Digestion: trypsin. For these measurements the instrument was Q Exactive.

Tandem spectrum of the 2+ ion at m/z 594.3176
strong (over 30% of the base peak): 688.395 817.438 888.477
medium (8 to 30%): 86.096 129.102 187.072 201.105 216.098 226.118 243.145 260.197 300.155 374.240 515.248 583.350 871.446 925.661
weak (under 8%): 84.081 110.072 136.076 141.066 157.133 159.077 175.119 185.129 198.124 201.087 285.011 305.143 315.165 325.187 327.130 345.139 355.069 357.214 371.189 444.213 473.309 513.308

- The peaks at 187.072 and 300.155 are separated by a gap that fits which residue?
  It works out to 113.083, which fits leucine or isoleucine (L/I) (residue mass 113.084).

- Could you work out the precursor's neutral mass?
  Taking the proton mass 1.00728 off the m/z and then multiplying by 2 gives 1186.621 Da.

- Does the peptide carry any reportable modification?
  Nope.

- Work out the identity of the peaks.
  * 260.197 = y_2 +KL
* 374.240 = y_3 +N
* 473.309 = y_4 +V
* 688.395 = y_6 +SQ
* 817.438 = y_7 +E
* 888.477 = y_8 +A
* 187.072 = b_2 +AD
* 300.155 = b_3 +I
* 371.189 = b_4 +A
* 357.214 = y_3-NH3
* 871.446 = y_8-NH3
* 159.077 = a_2
* 157.133 = internal-IA-CO
* 185.129 = internal-IA
* 201.087 = internal-AE
* 216.098 = internal-SQ
* 243.145 = internal-NK
* 315.165 = internal-SQV
* 327.130 = internal-ESQ-H2O
* 345.139 = internal-ESQ
* 84.081 = imm. K-NH3
* 86.096 = imm. L/I

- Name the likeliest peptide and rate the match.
  1. ADIAESQVNKL (confident, 99%)